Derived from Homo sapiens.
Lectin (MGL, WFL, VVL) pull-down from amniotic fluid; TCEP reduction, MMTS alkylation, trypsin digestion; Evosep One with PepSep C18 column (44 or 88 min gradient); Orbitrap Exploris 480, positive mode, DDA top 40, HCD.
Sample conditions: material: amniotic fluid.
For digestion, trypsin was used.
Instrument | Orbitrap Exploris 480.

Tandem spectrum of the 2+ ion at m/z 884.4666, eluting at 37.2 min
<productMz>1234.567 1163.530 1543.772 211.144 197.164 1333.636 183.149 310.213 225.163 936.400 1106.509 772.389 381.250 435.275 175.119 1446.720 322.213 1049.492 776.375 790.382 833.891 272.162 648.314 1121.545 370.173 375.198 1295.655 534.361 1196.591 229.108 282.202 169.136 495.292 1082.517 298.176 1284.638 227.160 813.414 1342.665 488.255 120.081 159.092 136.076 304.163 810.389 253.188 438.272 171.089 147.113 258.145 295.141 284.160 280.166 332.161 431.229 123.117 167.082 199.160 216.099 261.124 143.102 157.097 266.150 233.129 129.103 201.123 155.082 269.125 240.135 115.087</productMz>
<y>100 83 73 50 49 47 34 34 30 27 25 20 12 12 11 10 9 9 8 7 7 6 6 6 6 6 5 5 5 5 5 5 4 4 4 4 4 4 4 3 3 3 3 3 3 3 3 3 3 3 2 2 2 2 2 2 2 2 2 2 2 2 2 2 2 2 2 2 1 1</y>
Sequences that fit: {"(+26)-VVPLVAGGIC(cam)QC(cam)LAER": "80%"}
Ions assigned: 175.12: y1 +R, 304.16: y2 +E, 375.20: y3 +A, 648.31: y5 +C(cam)L, 776.38: y6 +Q, 936.40: y7 +C(cam), 1049.49: y8 +I, 1106.51: y9 +G, 1163.53: y10 +G, 1234.57: y11 +A, 1333.64: y12 +V, 1446.72: y13 +L, 1543.77: y14 +P, 772.39: y14(2+), 322.21: b3 +(+26)-VVP, 534.36: b5 +LV, 813.41: y15-17(2+), 197.16: a2, 183.15: int(PL-28), 211.14: int(PL), 310.21: int(VPL), 381.25: int(PLVA), 438.27: int(PLVAG), 495.29: int(PLVAGG)